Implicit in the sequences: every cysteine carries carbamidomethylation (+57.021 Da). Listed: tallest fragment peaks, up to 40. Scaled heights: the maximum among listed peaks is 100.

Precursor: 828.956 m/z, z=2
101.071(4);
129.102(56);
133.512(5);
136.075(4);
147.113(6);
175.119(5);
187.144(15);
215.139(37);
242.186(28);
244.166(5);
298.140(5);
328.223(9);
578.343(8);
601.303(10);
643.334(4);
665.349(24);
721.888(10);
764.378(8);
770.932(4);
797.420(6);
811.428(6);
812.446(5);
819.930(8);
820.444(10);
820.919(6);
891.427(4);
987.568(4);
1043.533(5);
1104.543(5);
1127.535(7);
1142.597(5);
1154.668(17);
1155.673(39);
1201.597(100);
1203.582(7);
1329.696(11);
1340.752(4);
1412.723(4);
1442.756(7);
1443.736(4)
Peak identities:
| m/z | ion |
|---|---|
| 175.119 | y1 |
| 891.427 | y7 |
| 1104.543 | y9 |
| 1201.597 | y10 |
| 601.303 | y10^2 |
| 1329.696 | y11 |
| 665.349 | y11^2 |
| 721.888 | y12^2 |
| 215.139 | b2 |
| 328.223 | b3 |
| 187.144 | a2 |
| 820.444 | precursor-17^2 |
| 242.186 | int. IK |
Sequences that fit:
* TIIKPNVNEVTWSR | very likely, 90%
Calculated monoisotopic mass: 1655.8995 Da
Share of listed intensity explained: 53%
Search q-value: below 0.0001
Residues whose order the peaks leave open: T1-I2, N6-V7, N8-S13

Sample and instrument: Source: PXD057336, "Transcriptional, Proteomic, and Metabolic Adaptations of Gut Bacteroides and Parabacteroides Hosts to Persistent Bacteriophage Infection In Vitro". The proteins were cleaved with trypsin. The mass spectrometer used was Orbitrap Exploris 480, with HCD as the fragmentation method.